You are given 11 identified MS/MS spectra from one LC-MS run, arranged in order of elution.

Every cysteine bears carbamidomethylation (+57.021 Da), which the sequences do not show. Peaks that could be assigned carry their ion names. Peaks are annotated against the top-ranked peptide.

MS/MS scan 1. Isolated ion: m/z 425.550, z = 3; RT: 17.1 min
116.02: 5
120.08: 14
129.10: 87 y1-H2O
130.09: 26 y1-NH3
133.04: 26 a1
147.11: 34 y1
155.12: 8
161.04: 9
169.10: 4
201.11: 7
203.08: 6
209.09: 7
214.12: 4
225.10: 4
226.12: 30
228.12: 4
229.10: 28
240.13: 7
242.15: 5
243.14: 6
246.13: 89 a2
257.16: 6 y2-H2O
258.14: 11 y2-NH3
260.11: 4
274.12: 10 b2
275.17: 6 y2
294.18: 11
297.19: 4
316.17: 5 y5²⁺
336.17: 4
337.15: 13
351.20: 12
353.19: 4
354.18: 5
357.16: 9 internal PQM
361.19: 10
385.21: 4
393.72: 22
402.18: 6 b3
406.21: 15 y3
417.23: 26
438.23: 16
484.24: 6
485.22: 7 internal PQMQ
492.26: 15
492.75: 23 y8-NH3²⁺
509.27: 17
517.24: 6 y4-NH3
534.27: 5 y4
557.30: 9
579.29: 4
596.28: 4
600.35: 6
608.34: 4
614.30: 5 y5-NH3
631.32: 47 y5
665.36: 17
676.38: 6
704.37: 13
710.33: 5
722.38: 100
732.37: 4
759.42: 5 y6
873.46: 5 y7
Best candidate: CLQNKPQMQK
Confidence: 0.99
Organism: Homo sapiens

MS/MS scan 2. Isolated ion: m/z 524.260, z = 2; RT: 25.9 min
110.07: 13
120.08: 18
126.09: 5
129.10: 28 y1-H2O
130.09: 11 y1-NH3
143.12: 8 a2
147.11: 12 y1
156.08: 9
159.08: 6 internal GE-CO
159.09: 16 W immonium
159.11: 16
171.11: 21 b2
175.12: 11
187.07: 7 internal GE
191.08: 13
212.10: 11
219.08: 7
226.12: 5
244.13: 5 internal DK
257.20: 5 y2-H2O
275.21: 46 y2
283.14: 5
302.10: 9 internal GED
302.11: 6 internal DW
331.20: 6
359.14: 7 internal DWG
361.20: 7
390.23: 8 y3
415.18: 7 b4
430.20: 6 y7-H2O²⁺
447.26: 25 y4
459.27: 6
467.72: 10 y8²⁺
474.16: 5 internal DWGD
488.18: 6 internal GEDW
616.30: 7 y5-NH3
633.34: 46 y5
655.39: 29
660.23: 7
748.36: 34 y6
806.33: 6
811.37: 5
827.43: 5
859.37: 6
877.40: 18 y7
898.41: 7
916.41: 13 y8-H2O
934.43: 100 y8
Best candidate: IGEDWGDKK
Confidence: 0.99
Organism: Homo sapiens

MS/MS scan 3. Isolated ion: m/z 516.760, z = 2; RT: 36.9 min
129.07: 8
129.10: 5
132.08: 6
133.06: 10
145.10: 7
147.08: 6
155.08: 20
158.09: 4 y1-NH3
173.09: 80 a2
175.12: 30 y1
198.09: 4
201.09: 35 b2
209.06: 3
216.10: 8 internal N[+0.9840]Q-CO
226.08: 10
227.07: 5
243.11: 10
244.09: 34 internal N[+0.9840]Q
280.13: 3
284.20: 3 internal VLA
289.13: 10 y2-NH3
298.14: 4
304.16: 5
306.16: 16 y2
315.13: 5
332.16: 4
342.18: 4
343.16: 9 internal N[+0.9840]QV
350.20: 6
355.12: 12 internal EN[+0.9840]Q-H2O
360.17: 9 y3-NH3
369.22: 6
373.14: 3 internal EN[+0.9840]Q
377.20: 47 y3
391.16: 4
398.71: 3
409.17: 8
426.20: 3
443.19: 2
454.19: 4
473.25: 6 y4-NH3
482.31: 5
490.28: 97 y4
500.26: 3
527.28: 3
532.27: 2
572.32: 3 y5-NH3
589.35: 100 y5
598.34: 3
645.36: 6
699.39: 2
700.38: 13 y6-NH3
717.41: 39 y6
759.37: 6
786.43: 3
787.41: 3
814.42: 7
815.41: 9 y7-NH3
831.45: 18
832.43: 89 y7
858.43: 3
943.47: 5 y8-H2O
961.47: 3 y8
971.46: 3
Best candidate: AEN[+0.9840]QVLAMR
Confidence: 0.99
Organism: Homo sapiens

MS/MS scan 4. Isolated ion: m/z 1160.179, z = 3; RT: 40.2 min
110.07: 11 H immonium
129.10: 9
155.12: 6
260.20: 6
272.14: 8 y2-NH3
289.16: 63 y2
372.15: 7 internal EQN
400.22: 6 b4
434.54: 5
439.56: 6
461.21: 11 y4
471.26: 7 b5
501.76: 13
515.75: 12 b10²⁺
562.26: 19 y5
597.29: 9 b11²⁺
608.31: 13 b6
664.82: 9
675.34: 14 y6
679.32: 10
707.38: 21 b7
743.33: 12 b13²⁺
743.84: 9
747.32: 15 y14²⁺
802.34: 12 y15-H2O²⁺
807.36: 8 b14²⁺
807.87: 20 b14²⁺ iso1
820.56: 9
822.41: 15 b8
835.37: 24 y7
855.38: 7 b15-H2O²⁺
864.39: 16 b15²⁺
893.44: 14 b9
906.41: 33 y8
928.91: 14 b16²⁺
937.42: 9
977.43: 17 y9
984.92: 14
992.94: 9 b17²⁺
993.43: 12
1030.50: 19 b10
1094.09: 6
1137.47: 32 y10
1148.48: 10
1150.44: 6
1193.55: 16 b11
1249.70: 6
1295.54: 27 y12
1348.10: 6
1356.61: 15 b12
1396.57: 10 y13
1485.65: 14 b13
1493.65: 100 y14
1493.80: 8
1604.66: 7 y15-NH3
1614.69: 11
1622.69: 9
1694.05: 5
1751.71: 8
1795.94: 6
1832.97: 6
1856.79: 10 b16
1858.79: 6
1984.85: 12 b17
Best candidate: KAAEAHVDAHYYEQNEQPTGTCAACITGDNR with an M+1 precursor
Confidence: 0.90
Organism: Homo sapiens

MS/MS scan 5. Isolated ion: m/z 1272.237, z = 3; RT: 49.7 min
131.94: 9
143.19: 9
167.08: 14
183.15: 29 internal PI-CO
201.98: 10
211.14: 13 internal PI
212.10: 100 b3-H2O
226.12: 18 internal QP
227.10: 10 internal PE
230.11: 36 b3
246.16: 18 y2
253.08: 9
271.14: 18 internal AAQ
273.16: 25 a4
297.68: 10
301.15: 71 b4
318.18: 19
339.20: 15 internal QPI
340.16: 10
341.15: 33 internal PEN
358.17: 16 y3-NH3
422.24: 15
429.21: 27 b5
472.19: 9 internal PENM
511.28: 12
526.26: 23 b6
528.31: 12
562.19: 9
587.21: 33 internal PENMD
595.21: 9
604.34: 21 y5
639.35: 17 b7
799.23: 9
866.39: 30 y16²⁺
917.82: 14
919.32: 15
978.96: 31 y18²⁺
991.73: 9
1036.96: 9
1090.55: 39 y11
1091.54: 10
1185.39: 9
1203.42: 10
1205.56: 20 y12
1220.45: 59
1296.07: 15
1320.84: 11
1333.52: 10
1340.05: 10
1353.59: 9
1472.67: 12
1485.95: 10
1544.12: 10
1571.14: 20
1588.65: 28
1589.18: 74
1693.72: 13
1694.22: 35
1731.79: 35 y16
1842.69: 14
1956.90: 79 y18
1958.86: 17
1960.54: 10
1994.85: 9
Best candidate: ASAAQPIPENMDNSMVSDPQPYHEDAASGAEKTEAR
Confidence: 0.90
Organism: Homo sapiens

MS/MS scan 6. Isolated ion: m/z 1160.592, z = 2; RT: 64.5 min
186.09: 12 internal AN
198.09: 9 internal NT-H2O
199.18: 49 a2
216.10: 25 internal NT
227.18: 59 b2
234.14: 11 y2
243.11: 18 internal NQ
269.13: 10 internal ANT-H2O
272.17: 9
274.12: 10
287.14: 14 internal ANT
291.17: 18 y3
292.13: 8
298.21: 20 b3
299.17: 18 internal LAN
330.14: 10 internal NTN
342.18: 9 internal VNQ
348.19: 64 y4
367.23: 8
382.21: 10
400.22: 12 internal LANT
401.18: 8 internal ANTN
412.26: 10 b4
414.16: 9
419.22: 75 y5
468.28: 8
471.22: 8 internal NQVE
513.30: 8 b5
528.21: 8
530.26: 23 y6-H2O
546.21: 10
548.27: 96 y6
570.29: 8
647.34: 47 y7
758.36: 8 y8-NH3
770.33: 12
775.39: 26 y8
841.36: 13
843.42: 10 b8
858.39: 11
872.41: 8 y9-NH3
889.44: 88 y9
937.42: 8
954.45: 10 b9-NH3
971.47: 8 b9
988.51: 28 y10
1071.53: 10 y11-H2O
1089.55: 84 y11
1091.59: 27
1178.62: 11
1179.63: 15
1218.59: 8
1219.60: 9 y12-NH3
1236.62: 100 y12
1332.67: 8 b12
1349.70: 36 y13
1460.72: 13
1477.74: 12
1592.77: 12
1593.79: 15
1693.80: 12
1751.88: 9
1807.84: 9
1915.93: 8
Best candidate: ILANTNTDQLFTVNQVEAGGSK
Confidence: 0.99
Organism: Homo sapiens

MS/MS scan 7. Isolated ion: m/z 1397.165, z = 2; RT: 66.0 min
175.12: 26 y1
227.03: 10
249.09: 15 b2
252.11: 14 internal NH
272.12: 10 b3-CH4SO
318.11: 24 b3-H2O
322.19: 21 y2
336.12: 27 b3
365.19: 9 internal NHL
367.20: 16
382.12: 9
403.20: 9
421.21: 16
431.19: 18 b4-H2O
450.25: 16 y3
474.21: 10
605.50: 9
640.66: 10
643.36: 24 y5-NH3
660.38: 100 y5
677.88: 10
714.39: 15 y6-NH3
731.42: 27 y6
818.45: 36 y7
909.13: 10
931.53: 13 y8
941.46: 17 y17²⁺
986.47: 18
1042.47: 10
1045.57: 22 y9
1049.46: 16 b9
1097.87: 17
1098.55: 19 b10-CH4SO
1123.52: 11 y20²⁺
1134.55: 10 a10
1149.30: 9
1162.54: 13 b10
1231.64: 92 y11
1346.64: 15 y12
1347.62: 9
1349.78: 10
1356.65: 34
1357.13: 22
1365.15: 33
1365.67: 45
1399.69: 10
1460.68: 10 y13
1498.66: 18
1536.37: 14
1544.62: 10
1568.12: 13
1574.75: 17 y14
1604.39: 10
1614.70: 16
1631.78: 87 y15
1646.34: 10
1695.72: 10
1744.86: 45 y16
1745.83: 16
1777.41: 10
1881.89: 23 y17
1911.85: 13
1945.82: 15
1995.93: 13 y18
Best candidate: TM[+15.9949]SIVSYNHLGNNDGENLSAPLQFR
Confidence: 0.99
Organism: Homo sapiens

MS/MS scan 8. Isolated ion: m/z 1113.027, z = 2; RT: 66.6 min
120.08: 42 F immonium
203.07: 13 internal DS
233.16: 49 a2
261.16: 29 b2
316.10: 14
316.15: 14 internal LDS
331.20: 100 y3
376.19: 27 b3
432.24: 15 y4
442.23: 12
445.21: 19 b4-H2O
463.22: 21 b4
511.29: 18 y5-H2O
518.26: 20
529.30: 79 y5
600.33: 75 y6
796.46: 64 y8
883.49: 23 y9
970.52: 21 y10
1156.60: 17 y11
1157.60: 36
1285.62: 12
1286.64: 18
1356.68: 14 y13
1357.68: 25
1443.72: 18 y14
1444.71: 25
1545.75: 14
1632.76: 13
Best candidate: FLDSMSTSAEWSSPVAPTPSK
Confidence: 0.99
Organism: Homo sapiens

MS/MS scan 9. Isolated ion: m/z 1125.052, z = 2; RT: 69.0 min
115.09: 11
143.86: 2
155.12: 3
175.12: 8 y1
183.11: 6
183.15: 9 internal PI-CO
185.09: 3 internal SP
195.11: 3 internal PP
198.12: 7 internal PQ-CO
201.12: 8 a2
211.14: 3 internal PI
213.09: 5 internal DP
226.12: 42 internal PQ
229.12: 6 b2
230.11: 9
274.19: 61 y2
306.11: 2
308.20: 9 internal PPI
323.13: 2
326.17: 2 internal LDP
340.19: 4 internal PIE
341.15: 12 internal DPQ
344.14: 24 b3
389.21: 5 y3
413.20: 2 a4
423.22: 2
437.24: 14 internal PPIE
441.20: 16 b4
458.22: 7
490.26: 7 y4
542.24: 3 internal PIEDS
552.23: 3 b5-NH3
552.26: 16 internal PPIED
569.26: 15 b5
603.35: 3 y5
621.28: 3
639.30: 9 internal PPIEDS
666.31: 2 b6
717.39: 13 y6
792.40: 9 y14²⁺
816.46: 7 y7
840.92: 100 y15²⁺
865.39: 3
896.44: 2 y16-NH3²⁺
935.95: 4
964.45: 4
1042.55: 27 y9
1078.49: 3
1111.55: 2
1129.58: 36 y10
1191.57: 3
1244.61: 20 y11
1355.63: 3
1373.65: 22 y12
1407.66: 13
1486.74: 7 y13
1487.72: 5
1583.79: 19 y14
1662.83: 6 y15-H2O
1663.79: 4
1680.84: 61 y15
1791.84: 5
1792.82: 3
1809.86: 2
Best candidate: N[+0.9840]LDPQPPIEDSPEVNITDVR
Confidence: 0.99
Organism: Homo sapiens

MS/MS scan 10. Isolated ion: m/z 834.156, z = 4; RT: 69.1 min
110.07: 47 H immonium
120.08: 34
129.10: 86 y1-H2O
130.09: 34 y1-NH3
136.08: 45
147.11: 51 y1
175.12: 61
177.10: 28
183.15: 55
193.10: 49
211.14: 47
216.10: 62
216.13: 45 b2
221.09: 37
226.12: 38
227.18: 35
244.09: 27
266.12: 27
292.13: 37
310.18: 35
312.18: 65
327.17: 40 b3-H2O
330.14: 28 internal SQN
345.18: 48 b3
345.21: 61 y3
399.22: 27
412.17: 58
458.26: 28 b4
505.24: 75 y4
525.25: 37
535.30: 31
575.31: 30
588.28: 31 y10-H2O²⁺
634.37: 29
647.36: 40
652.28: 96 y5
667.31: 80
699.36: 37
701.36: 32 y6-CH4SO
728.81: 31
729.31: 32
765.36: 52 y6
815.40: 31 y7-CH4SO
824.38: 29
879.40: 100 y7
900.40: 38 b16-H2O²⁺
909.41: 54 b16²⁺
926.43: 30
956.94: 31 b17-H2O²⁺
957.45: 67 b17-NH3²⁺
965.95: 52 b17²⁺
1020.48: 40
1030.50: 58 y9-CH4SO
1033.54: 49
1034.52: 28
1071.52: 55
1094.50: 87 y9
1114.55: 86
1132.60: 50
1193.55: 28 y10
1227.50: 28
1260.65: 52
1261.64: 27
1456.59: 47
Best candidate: SKEITSDTMEQSIHETIPLVSQNIM[+15.9949]CPTK
Confidence: 0.90
Organism: Homo sapiens

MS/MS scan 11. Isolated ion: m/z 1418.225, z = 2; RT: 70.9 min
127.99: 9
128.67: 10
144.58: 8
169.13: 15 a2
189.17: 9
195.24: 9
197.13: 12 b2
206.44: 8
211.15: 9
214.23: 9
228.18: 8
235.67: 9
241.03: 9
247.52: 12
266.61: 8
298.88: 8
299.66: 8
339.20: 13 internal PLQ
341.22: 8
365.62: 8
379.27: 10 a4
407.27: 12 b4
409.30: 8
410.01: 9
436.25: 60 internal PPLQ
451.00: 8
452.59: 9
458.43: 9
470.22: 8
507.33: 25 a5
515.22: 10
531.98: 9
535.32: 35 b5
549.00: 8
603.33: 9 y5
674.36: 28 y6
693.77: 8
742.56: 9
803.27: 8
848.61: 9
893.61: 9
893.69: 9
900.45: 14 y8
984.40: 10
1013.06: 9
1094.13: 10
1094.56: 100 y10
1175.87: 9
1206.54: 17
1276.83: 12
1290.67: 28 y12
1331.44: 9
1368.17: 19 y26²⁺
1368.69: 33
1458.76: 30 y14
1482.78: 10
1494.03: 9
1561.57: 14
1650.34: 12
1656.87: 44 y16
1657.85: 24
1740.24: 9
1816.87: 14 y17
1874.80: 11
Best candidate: VPPLQPMGPTCPTPAPVPPPEAPSPFR with an M+1 precursor
Confidence: 0.90
Organism: Homo sapiens

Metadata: The specimen is from Homo sapiens. Experimental condition: clinical group: histologically normal; time: adult; material: testis; extract: basic reversed-phase peptide fractionation; method: basic reversed-phase fractionation, LTQ Orbitrap Elite; fraction: 20. Protein digestion was performed with trypsin. Precursors were fragmented using HCD.